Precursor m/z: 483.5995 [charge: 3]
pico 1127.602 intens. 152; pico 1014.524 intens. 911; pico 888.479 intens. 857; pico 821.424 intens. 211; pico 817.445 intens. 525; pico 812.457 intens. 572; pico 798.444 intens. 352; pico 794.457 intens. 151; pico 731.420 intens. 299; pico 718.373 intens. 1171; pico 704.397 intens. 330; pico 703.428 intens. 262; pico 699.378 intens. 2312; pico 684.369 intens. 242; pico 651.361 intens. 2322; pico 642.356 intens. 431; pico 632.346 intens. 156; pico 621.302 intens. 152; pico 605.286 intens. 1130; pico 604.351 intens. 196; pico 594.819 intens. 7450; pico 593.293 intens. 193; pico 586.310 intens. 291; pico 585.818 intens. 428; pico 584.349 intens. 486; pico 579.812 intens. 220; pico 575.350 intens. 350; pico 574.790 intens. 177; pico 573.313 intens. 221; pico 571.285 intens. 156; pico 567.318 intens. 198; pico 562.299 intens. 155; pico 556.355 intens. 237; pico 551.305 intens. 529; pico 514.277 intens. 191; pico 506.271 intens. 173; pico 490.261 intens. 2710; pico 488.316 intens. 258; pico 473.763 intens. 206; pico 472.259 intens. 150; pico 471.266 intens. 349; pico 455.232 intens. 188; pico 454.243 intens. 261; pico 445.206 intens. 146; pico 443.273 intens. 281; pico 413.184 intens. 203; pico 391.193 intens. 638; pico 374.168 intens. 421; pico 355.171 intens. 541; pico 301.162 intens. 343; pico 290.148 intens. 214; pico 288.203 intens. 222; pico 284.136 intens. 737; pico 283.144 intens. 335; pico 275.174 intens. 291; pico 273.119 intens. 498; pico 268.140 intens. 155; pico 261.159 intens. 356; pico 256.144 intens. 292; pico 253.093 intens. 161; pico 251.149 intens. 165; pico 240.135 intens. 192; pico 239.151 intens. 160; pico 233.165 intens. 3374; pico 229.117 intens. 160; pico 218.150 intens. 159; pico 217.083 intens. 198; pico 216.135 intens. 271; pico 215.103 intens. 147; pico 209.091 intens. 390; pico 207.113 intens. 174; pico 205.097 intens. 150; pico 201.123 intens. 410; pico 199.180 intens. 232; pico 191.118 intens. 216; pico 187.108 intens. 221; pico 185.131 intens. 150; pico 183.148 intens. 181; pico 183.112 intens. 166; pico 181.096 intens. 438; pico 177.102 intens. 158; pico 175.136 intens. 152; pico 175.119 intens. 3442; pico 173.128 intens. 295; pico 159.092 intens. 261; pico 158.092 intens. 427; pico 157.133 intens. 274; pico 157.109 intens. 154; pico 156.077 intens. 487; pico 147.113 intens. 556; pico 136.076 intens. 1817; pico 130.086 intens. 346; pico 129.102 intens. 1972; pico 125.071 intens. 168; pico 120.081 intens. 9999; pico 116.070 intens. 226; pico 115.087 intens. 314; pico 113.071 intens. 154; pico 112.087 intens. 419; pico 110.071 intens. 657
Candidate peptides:
1. FLSGRAVLDVTDR [firm, 99%]
PTMs: none
Chemical formula: C63H105N19O20
Monoisotopic mass: 1447.7783 Da
Backbone bonds with an ion: 11 of 12
Measured neutral mass: 1447.777 Da
Order taken from the database: G4-R5
Explained peaks:
175.119  y(1)
290.148  y(2)
391.193  y(3)
490.261  y(4)
605.286  y(5)
718.373  y(6)
817.445  y(7)
888.479  y(8)
551.305  y(10)^2+
594.819  y(11)^2+
651.361  y(12)^2+
261.159  b(2)
632.346  b(6)
731.420  b(7)
157.109  y(1)-H2O
158.092  y(1)-NH3
273.119  y(2)-NH3
374.168  y(3)-NH3
514.277  y(9)-NH3^2+
585.818  y(11)-H2O^2+
586.310  y(11)-NH3^2+
642.356  y(12)-H2O^2+
471.266  b(9)-H2O^2+
233.165  a(2)
604.351  a(6)
703.428  a(7)
173.128  internal LS-CO
183.112  internal LS-H2O
187.108  internal DV-CO
201.123  internal LS
215.103  internal DV
217.083  internal TD
229.117  internal LD
301.162  internal SGR
112.087  immonium R-NH3
120.081  immonium F

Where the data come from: Sample details: run type: standard. Precursors were fragmented using HCD. Sample: chemically synthesised peptides.